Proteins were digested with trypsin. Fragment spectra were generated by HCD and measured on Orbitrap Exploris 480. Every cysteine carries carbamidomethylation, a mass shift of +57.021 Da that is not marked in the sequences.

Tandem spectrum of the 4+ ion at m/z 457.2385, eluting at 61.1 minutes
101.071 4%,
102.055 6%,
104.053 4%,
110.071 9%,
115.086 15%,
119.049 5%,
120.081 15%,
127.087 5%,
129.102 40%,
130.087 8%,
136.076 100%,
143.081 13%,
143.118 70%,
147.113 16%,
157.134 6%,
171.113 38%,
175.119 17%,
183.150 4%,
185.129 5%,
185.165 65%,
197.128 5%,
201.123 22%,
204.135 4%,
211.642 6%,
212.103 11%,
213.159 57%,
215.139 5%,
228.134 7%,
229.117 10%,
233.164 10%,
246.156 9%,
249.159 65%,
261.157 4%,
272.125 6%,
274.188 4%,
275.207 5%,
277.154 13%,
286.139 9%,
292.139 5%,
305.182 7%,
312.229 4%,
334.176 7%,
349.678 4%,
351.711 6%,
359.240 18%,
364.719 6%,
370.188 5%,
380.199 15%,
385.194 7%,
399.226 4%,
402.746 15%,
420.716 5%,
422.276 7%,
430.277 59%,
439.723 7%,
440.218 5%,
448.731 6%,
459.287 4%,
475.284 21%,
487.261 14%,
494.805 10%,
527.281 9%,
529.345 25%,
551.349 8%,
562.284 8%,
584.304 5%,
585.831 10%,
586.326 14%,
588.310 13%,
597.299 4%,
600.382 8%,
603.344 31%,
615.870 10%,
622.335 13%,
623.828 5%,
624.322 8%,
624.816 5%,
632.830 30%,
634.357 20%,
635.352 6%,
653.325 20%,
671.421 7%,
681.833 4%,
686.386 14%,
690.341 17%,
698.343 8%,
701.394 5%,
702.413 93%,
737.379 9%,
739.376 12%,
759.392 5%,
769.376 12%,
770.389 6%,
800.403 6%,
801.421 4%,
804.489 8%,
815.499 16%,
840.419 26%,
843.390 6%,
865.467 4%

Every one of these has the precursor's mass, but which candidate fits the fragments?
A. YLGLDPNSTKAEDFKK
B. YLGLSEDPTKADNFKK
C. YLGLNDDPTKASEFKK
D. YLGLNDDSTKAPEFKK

A

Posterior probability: 99%
Annotated peaks:
  102.055 immonium E
  120.081 immonium F
  129.102 y1-H2O
  130.087 y1-NH3
  136.076 immonium Y
  147.113 y1
  211.642 y3++
  249.159 a2
  275.207 y2
  277.154 b2
  286.139 int. GLD
  334.176 b3
  399.226 int. LGLD
  422.276 y3
  527.281 y9++
  562.284 b5
  584.304 y10++
  623.828 y11-H2O++
  624.322 y11-NH3++
  632.830 y11++
  681.833 y12-NH3++
  690.341 y12++
  737.379 y6
  840.419 b15++
  843.390 b8-NH3
  865.467 y7
Apparently also in the isolation window: TPDRVEAAVALAR/3 at m/z 456.93, with y1 175.119, y2 246.156, y3 359.240, y4 430.277, y5 529.345, y6 600.382, y7 671.421, b6 698.343